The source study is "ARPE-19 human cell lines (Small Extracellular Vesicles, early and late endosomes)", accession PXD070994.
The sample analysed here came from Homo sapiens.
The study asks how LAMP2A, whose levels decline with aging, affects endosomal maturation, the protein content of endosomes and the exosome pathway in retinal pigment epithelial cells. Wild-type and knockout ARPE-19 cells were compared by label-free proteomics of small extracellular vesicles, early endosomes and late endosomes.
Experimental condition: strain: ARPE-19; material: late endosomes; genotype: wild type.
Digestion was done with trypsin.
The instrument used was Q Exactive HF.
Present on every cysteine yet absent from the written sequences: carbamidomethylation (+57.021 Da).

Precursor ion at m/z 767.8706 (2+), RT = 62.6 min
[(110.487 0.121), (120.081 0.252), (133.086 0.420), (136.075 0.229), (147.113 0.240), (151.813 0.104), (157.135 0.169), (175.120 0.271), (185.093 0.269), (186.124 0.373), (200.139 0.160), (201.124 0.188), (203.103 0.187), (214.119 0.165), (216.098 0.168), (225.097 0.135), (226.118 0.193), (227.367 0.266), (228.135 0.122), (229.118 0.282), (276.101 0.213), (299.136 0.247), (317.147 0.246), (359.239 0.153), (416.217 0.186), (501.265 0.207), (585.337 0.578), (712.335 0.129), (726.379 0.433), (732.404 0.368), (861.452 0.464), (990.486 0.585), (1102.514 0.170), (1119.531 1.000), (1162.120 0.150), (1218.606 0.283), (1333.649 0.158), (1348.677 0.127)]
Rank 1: TTNVEEEFPELAR (secure, 99%)
Calculated monoisotopic mass: 1533.7311 Da; Error: -2.9 ppm; Observed mass: 1533.727 Da; Order taken from the database: P9-E10, L11-A12
Marked peaks: 1119.531 -> y9, 990.486 -> y8, 585.337 -> y5, 861.452 -> y7, 186.124 -> internal NV-28, 732.404 -> y6, 1218.606 -> y10, 229.118 -> internal VE, 175.120 -> y1, 185.093 -> b2-18, 120.081 -> imm F, 299.136 -> b3-18, 317.147 -> b3, 201.124 -> internal VE-28, 203.103 -> b2, 416.217 -> b4, 1102.514 -> y9-17, 216.098 -> internal TN, 214.119 -> internal NV, 359.239 -> y3